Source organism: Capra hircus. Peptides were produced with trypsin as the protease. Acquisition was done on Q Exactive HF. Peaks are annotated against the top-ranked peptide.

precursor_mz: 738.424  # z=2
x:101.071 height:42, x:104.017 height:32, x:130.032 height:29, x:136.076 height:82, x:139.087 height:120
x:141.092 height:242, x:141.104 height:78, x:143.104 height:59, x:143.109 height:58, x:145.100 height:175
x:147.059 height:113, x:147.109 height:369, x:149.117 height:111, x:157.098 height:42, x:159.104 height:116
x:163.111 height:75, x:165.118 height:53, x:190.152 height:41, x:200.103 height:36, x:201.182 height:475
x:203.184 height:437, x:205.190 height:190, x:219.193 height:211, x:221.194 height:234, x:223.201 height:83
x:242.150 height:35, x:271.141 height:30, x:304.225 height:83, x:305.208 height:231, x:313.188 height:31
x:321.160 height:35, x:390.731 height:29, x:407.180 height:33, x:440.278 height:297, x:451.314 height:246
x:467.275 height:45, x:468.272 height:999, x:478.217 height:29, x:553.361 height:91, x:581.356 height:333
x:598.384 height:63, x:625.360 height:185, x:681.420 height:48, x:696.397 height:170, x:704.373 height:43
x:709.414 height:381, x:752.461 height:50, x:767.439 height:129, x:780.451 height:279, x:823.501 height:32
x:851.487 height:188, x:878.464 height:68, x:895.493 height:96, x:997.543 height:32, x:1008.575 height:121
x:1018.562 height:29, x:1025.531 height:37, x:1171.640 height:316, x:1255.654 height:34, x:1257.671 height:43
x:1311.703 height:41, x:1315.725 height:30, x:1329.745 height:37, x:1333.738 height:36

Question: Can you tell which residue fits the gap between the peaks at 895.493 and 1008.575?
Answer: Measured gap 113.082 versus residue mass 113.084: a match to leucine or isoleucine (L/I).

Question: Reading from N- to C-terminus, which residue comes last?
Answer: K, that is, lysine.

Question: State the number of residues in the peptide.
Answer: It contains 7 residues.

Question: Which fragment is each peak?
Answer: [(451.314, "y1 +K[iTRAQ8plex]"), (625.360, "y2 +C[Propionamide]"), (696.397, "y3 +A"), (767.439, "y4 +A"), (895.493, "y5 +Q"), (1008.575, "y6 +I"), (468.272, "b1 +[iTRAQ8plex]-Y"), (581.356, "b2 +I"), (709.414, "b3 +Q"), (780.451, "b4 +A"), (851.487, "b5 +A"), (1025.531, "b6 +C[Propionamide]"), (878.464, "y5-NH3"), (440.278, "a1"), (553.361, "a2"), (681.420, "a3"), (752.461, "a4"), (997.543, "a6"), (200.103, "int(QA)"), (242.150, "int(IQ)"), (271.141, "int(QAA)"), (101.071, "immonium Q"), (136.076, "immonium Y"), (305.208, "intact tag")]

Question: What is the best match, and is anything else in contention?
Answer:
- [iTRAQ8plex]-YIQAAC[Propionamide]K[iTRAQ8plex] [0.90]

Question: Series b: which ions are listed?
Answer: b1, b2, b3, b4, b5 and b6.

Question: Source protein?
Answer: Clathrin heavy chain (CLTC, A0A452G538), residues 731 to 737.

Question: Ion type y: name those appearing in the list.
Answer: y1, y2, y3, y4, y5 and y6.

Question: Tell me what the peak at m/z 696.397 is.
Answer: m/z 696.397 is identified as y3, representing the last 3 residues (ACK), charge 1+.